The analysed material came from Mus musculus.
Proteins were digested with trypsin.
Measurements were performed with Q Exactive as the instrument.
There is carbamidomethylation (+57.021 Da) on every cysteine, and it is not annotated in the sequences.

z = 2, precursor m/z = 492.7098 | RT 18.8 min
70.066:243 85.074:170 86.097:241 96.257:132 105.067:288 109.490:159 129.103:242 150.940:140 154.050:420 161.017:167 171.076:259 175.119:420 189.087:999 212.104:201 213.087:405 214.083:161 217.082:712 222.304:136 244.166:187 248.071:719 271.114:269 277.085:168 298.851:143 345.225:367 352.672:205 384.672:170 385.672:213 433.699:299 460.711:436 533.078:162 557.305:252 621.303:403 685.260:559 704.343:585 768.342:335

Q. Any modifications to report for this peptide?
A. Yes, the peptide is modified: oxidation on M3 and oxidation on M5.

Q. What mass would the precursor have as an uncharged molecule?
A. It comes to 983.405 Da, via (m/z − 1.00728) × 2.

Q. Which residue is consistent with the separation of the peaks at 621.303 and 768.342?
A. The residue mass of methionine (M) with oxidation is 147.035, which matches the gap of 147.039.

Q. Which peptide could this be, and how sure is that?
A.
  SEM[+15.9949]EM[+15.9949]GLR (confidence 99%)

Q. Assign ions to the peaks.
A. a2 189.087, b2 217.082, y6-CH4SO 704.343, p-CH4SO 2+ 460.711, y1 175.119, y5 621.303, y3 345.225, y6 768.342, y5-CH4SO 557.305, imm. L/I 86.097, y6-CH4SO 2+ 352.672, y6 2+ 384.672

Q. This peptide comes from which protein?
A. Hexokinase-1 (Hk1, P17710), residues 549 to 556.

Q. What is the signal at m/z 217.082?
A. m/z 217.082 represents b2, namely the first 2 residues (SE), charge 1+.